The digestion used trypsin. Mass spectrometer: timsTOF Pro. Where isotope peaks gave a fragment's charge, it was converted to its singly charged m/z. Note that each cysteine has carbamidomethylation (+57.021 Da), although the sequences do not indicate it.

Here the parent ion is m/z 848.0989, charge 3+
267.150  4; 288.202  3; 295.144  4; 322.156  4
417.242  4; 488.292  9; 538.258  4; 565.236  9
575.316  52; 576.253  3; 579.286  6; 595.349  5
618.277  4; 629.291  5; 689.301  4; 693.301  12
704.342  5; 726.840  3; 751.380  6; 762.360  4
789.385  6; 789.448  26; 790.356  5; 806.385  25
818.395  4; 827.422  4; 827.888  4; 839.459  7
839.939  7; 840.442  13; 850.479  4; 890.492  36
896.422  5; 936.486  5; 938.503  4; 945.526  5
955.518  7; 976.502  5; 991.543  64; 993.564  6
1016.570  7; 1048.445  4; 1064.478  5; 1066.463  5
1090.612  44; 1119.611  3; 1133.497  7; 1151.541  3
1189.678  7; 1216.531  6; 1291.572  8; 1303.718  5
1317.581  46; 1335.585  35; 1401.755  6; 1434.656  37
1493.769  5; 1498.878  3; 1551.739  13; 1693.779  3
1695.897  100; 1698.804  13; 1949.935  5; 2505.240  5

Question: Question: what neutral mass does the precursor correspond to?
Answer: From (m/z − 1.00728) × 3 we get 2541.275 Da.

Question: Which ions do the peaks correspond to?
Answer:
mz,ion
288.202,y2 +IR
417.242,y3 +E
575.316,y5 +SA
789.448,y6 +K[+86.0368]
890.492,y7 +T
991.543,y8 +T
1090.612,y9 +V
1189.678,y10 +V
595.349,y10++
565.236,b4
693.301,b5 +Q
806.385,b6 +I
1064.478,b8 +EE
1551.739,b13
1133.497,b9-H2O
1335.585,b11-H2O
1434.656,b12-H2O
1949.935,b16-H2O
322.156,a2

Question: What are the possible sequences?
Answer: YWSQQIEESTTVVTTK[+86.0368]SAEIR [strong]

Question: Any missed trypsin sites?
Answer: It has none.

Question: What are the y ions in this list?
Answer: y2, y3, y5, y6, y7, y8, y9 and y10.

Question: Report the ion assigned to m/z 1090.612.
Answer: mz=1090.612; ion=y9; description=the last 9 residues (VTTKSAEIR), charge 1+

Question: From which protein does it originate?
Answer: Keratin, type I cytoskeletal 18 (Krt18, P05784), residues 263 to 283.